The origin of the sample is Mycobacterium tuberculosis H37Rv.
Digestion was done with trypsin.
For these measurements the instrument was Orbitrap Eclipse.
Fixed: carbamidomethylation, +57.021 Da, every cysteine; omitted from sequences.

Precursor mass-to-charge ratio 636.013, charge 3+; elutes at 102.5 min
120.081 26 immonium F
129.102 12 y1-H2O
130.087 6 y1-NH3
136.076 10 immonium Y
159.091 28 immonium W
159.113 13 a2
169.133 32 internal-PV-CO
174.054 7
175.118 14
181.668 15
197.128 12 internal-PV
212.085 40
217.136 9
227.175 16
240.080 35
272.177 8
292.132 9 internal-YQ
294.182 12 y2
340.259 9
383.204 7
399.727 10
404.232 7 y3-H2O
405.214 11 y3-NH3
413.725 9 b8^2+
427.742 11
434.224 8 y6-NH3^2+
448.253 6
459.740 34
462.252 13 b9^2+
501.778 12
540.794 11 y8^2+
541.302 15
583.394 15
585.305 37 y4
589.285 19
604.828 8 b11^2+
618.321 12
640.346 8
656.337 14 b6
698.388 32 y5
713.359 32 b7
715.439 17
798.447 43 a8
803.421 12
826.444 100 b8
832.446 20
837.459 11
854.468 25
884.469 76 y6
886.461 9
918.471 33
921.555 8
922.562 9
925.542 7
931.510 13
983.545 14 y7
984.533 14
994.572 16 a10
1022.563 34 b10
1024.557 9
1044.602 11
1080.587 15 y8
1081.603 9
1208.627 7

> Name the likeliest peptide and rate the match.
SVTRPDGLPVWIYQFK
Confidence: confident